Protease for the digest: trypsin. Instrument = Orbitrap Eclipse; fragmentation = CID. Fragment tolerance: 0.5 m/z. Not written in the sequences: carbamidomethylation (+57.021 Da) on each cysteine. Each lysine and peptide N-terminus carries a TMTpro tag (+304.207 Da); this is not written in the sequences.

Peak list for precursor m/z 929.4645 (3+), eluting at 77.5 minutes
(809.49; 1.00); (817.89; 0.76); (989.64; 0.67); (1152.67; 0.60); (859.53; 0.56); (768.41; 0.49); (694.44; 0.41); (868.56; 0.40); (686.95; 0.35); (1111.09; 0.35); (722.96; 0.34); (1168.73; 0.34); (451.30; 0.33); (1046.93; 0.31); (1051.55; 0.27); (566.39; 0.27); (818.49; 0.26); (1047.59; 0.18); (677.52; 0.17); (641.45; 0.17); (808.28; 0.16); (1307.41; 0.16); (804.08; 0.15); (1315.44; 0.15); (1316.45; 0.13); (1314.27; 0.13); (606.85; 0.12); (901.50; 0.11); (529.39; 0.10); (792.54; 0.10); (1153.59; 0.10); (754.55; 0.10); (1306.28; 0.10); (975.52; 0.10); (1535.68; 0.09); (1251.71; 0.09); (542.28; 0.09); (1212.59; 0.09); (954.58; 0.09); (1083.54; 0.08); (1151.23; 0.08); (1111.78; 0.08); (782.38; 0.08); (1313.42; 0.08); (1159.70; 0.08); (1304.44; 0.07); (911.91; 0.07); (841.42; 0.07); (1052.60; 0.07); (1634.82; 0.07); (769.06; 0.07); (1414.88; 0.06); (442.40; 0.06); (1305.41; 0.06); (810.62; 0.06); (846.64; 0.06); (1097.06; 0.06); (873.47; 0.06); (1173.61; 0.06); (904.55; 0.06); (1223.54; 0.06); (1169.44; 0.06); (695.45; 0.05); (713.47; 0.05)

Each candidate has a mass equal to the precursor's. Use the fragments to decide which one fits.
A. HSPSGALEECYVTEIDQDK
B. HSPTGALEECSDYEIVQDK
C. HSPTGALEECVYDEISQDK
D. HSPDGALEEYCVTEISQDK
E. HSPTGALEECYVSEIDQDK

Best fit: A

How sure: 0.99
Peaks accounted for:
442.40: b(1)
451.30: y(1)
529.39: b(2)
542.28: b(8) 2+
566.39: y(2)
606.85: b(9) 2+
686.95: b(10) 2+
694.44: y(3)
713.47: b(4)
768.41: b(11) 2+
792.54: y(4)-NH3
809.49: y(4)
810.62: y(4) M+1
817.89: b(12) 2+
841.42: b(6)
859.53: b(13)-H2O 2+
868.56: b(13) 2+
904.55: y(5)-H2O
954.58: b(7)
989.64: b(15) 2+
1046.93: b(16) 2+
1051.55: y(6)
1052.60: y(6) M+1
1083.54: b(8)
1111.09: b(17) 2+
1152.67: y(7)
1153.59: y(7) M+1
1159.70: b(18)-H2O 2+
1168.73: b(18) 2+
1212.59: b(9)
1251.71: y(8)
1414.88: y(9)
1535.68: b(11)
1634.82: b(12)